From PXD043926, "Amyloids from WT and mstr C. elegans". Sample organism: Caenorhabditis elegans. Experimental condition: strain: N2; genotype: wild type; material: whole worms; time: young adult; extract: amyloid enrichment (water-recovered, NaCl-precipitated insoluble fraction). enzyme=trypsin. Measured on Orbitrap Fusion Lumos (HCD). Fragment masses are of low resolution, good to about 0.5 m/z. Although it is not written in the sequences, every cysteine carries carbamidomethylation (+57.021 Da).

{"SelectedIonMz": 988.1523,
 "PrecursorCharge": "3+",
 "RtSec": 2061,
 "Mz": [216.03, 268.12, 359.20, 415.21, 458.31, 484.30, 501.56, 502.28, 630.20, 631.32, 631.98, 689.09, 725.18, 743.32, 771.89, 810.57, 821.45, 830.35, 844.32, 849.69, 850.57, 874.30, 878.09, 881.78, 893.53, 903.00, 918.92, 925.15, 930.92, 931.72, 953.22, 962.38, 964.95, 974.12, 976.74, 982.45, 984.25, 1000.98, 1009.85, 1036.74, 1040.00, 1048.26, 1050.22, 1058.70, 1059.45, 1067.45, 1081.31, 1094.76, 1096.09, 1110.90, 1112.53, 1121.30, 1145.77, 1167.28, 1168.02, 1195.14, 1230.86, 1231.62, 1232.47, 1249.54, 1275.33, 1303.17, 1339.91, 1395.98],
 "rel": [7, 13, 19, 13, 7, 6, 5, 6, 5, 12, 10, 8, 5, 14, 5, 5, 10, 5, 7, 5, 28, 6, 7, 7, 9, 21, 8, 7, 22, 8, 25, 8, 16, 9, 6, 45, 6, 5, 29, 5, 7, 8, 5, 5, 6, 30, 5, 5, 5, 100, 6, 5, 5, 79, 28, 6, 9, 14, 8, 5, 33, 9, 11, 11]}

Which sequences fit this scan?
1. ATLESKLSDITGQLEDMQERNEDLAR: 0.99

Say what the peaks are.
y(3) at 359.20, y(10)^2+ at 631.32, y(11)^2+ at 689.09, y(16)^2+ at 953.22, y(17)^2+ at 1009.85, y(18)^2+ at 1067.45, y(19)^2+ at 1110.90, y(20)^2+ at 1167.28, y(21)^2+ at 1230.86, y(21)^3+ at 821.45, y(24)^2+ at 1395.98, y(24)^3+ at 930.92, b(4) at 415.21, b(5) at 502.28, b(6) at 630.20, b(7) at 743.32, b(8) at 830.35, y(9)-H2O at 1112.53, b(3)-H2O at 268.12, b(5)-H2O at 484.30, y(15)-H2O^2+ or y(23)^3+ at 893.53, precursor-H2O^3+ at 982.45

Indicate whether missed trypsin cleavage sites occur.
2; cleavage was missed after K6 and R20.

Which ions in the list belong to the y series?
y3, y10, y11, y16, y17, y18, y19, y20, y21 and y24.

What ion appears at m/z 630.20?
m/z 630.20 is assigned as b(6), that is, the first 6 residues (ATLESK), charge 1+.

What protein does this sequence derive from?
Myosin-3 (myo-3, P12844), residues 926 to 951.